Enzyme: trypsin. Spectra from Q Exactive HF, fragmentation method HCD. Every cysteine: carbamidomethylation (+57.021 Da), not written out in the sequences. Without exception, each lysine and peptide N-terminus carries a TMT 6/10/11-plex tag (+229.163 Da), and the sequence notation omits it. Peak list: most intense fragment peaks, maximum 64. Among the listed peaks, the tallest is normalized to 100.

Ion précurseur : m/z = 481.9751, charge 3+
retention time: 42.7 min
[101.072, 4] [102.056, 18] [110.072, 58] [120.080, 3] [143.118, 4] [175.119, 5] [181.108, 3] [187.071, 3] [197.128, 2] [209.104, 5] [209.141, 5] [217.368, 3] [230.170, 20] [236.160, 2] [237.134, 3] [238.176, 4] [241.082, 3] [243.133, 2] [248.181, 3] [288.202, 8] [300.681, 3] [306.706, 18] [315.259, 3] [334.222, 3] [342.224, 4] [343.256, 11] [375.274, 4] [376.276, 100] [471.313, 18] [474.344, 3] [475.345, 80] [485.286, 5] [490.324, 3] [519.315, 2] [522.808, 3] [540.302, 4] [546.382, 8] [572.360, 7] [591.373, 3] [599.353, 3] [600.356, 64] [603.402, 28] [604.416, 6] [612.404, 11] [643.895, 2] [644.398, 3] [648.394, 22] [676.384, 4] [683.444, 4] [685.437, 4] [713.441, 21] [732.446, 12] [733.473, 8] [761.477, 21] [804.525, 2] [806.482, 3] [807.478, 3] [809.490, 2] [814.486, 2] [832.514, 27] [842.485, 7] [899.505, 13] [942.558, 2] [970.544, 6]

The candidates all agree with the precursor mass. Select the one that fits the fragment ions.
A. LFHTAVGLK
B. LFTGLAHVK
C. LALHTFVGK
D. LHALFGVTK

Best fit: B
b and y ions matched in the spectrum: 4 for A, 14 for B, 2 for C and 2 for D.

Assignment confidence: 99%
Assignments:
y1: 376.276
y2: 475.345
y2++: 238.176
y3: 612.404
y3++: 306.706
y4: 683.444
y4++: 342.224
b1: 343.256
b2: 490.324
b3: 591.373
b4: 648.394
b5: 761.477
b6: 832.514
b7++: 485.286
a1: 315.259
a6: 804.525
int AH-CO: 181.108
int AH: 209.104
int HV-CO: 209.141
int HV: 237.134
imm(H): 110.072
imm(F): 120.080
intact tag: 230.170